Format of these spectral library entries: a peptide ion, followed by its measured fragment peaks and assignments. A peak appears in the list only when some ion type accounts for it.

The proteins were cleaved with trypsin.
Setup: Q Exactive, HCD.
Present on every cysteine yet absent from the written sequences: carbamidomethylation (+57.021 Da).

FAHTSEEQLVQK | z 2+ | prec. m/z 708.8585
1142.546 / 11.2 (b10), 1124.528 / 7.0 (b10-H2O), 1061.550 / 54.0 (y9), 1043.481 / 37.4 (b9), 960.500 / 40.7 (y8), 930.401 / 41.8 (b8), 913.382 / 7.7 (b8-NH3), 912.391 / 7.0 (b8-H2O), 700.350 / 22.3 (prec-NH3 2+), 699.851 / 11.3 (prec-H2O 2+)
673.289 / 7.5 (b6), 599.810 / 64.6 (y10 2+), 590.812 / 38.6 (y10-H2O 2+), 487.324 / 9.2 (y4), 465.705 / 7.4 (b8 2+), 457.222 / 12.8 (b4), 374.241 / 22.5 (y3), 356.173 / 51.6 (b3), 338.158 / 6.8 (b3-H2O), 275.172 / 55.0 (y2)
258.145 / 74.9 (y2-NH3), 257.162 / 39.8 (y2-H2O), 239.115 / 22.8 (internal-HT), 191.118 / 10.3 (a2), 147.113 / 42.0 (y1), 130.087 / 26.3 (y1-NH3), 129.102 / 100.0 (y1-H2O), 120.081 / 47.0 (immonium F), 110.072 / 90.4 (immonium H), 102.056 / 31.7 (immonium E)
101.072 / 34.2 (immonium Q)
Match confidence: 0.99

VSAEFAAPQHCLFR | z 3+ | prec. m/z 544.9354
1099.549 / 19.4 (y9), 1028.520 / 29.9 (y8), 957.473 / 100.0 (y7), 767.372 / 12.7 (y13 2+), 732.361 / 29.3 (y5), 723.860 / 6.4 (y12 2+), 688.334 / 7.6 (y11 2+), 679.330 / 7.7 (y11-H2O 2+), 658.325 / 10.0 (b7-H2O), 623.815 / 21.3 (y10 2+)
595.304 / 14.9 (y4), 550.276 / 11.8 (y9 2+), 514.761 / 24.9 (y8 2+), 479.241 / 59.4 (y7 2+), 422.206 / 5.6 (y6-NH3 2+), 419.193 / 8.3 (internal-AEFA), 366.685 / 7.5 (y5 2+), 348.157 / 18.8 (internal-AEF), 330.145 / 9.2 (internal-AEF-H2O), 322.188 / 5.7 (y2)
288.119 / 17.3 (internal-SAE), 240.135 / 15.8 (b3-H2O), 187.108 / 36.8 (b2), 175.119 / 30.0 (y1), 169.097 / 26.1 (b2-H2O), 159.113 / 54.8 (a2), 120.081 / 32.9 (immonium F), 110.072 / 21.8 (immonium H), 102.056 / 7.1 (immonium E)
Match confidence: 0.99

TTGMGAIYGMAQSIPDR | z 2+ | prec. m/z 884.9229
1566.732 / 5.8 (y15), 1509.718 / 4.2 (y14), 1378.683 / 32.2 (y13), 1321.652 / 11.7 (y12), 1250.625 / 38.0 (y11), 1137.538 / 100.0 (y10), 974.474 / 63.5 (y9), 957.445 / 1.6 (y9-NH3), 917.455 / 13.2 (y8), 876.412 / 4.0 (prec-NH3 2+)
875.928 / 2.4 (prec-H2O 2+), 786.411 / 17.2 (y7), 777.372 / 8.2 (b8-H2O), 715.376 / 10.2 (y6), 632.308 / 7.7 (b7), 614.300 / 9.4 (b7-H2O), 604.312 / 5.2 (a7), 587.315 / 13.4 (y5), 519.225 / 10.1 (b6), 501.213 / 20.0 (b6-H2O)
500.282 / 5.5 (y4), 491.226 / 2.2 (a6), 430.169 / 3.4 (b5-H2O), 387.200 / 54.4 (y3), 373.154 / 1.5 (b4-H2O), 370.172 / 2.2 (y3-NH3), 347.137 / 1.6 (internal-TGMG), 317.128 / 12.1 (internal-GMGA), 277.154 / 1.6 (internal-IY), 260.126 / 19.9 (b3)
249.160 / 4.3 (internal-IY-CO), 242.150 / 2.5 (internal-GAI), 242.114 / 15.0 (b3-H2O), 203.102 / 6.1 (b2), 201.123 / 1.7 (internal-SI), 185.092 / 5.5 (b2-H2O), 175.120 / 18.7 (y1), 173.129 / 1.5 (internal-SI-CO), 159.078 / 1.7 (internal-TG), 136.076 / 7.3 (immonium Y)
104.053 / 4.0 (immonium M), 101.071 / 2.5 (immonium Q)
Match confidence: 0.99

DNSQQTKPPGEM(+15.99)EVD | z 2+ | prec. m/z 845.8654
1246.550 / 6.7 (y11), 1182.549 / 8.1 (b11), 1118.505 / 19.9 (y10), 1017.465 / 10.8 (y9), 889.363 / 100.0 (y8), 871.348 / 6.5 (y8-H2O), 825.368 / 30.7 (y8-CH4SO), 802.367 / 6.8 (b7), 785.344 / 8.9 (b7-NH3), 784.363 / 7.8 (b7-H2O)
720.804 / 5.7 (b13-H2O 2+), 674.278 / 21.4 (b6), 657.257 / 37.7 (b6-NH3), 656.276 / 8.6 (b6-H2O), 583.266 / 4.7 (b11-NH3 2+), 573.234 / 9.8 (b5), 556.208 / 6.4 (b5-NH3), 528.215 / 10.9 (internal-PPGEM(+15.99)), 458.199 / 5.6 (internal-NSQQ), 445.168 / 10.8 (b4)
427.157 / 15.9 (b4-H2O), 317.113 / 7.6 (b3), 299.102 / 8.1 (b3-H2O), 233.114 / 6.8 (y2), 230.078 / 29.4 (b2), 101.072 / 8.5 (immonium Q)
Match confidence: 0.99

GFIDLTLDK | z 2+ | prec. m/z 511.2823
817.465 / 30.1 (y7), 799.453 / 1.9 (y7-H2O), 704.384 / 50.2 (y6), 687.360 / 2.2 (y6-NH3), 589.355 / 16.8 (y5), 476.275 / 14.6 (y4), 443.249 / 3.6 (internal-IDLT), 409.243 / 2.5 (y7 2+), 375.224 / 9.3 (y3), 330.166 / 8.5 (internal-DLT)
312.156 / 3.7 (internal-DLT-H2O), 262.139 / 13.7 (y2), 261.158 / 2.6 (internal-FI), 233.164 / 7.5 (internal-FI-CO), 229.119 / 8.4 (internal-ID), 215.139 / 10.5 (internal-LT), 205.097 / 22.1 (b2), 201.122 / 12.2 (internal-ID-CO), 197.128 / 6.4 (internal-LT-H2O), 187.145 / 3.4 (internal-LT-CO)
177.103 / 68.0 (a2), 147.113 / 27.4 (y1), 130.086 / 13.2 (y1-NH3), 129.103 / 23.7 (y1-H2O), 120.081 / 100.0 (immonium F)
Match confidence: 0.99